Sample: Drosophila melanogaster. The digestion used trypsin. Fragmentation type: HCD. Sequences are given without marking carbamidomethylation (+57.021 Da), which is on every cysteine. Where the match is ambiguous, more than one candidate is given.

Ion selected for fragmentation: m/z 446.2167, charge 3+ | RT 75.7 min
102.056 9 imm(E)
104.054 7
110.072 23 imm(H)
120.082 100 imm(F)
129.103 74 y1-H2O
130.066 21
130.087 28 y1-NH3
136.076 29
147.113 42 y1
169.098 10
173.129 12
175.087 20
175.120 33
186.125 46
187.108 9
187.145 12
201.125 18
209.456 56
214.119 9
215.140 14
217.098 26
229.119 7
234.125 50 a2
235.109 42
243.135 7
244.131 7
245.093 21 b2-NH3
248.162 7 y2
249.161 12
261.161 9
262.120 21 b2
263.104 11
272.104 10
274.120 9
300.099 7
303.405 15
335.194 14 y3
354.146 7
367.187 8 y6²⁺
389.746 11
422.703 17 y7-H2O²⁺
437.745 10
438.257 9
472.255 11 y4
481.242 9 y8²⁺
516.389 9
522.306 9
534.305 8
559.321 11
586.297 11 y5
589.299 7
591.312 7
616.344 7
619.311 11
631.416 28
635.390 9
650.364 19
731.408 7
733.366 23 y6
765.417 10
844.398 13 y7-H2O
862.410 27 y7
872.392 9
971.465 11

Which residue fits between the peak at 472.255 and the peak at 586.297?
The spacing comes out at 114.042. That corresponds to asparagine (N), residue mass 114.043.

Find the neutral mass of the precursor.
1335.628 Da, from (m/z − 1.00728) × 3.

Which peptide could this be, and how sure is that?
NFNVEFNHSTK
Posterior probability: 0.99

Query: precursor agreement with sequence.
With a calculated m/z of 446.2142, the error comes to +5.6 ppm.